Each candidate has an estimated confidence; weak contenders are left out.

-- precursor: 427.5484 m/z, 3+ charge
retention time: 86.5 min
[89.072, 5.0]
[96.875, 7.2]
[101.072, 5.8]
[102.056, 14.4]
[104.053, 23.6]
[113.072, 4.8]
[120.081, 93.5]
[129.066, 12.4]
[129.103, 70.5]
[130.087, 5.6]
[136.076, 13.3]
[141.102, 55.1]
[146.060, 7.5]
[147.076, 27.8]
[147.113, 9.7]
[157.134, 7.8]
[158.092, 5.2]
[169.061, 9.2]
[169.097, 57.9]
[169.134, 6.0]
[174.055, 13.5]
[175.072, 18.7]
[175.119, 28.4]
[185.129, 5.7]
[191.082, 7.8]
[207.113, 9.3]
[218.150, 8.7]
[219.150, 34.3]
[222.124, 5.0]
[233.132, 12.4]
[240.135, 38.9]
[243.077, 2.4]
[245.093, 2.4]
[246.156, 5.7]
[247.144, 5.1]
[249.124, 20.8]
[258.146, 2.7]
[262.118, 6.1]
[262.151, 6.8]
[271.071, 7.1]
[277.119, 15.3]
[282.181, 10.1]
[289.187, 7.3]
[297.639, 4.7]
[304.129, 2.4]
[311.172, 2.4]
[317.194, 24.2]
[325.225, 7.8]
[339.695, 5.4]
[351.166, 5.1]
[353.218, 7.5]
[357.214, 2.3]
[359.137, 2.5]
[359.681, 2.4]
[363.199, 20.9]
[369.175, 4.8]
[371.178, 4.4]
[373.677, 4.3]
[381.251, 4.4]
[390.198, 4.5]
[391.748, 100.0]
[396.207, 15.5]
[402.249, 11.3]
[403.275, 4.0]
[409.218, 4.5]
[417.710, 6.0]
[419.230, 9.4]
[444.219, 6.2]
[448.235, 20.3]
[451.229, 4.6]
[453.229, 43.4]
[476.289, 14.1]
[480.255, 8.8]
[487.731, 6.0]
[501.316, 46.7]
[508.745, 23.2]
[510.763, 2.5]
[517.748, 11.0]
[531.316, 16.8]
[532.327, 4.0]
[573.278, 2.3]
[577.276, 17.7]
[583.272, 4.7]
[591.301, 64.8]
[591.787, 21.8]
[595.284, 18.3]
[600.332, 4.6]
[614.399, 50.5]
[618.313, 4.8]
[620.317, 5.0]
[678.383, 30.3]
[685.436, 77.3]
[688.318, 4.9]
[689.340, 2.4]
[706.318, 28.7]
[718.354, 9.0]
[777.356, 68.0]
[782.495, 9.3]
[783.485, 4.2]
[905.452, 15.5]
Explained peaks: 102.06 [immonium E], 104.05 [immonium M], 120.08 [immonium F], 158.09 [y1-NH3], 175.12 [y1], 219.15 [a2], 246.16 [y2], 247.14 [b2], 317.19 [y3], 444.22 [y8-H2O++], 448.24 [y4], 453.23 [y8++], 508.75 [y9-H2O++], 517.75 [y9++], 577.28 [y5], 706.32 [y6], 777.36 [y7], 905.45 [y8]
Putative peptide: VFEKAEEMAAR
Certainty: firm, 99%
Modified residues: none
Chemical formula: C55H89N15O18S
Precursor mass error: +0.2 ppm
Bonds covered: 9 of 10
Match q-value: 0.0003
Measured neutral mass: 1279.623 Da
Residues whose order the peaks leave open: V1-F2
Likely interfering peptide: APALVQVR (2+, m/z 427.27): 169.10 [b2], 240.14 [b3], 353.22 [b4], 402.25 [y3], 501.32 [y4], 614.40 [y5], 685.44 [y6]

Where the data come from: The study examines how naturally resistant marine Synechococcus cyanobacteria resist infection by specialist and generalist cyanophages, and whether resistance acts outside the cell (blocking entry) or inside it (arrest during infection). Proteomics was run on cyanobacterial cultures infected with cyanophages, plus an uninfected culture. The sample: organism: Synechococcus; treatment: cyanophage infection. Protease used: trypsin. Instrument: Q Exactive, HCD.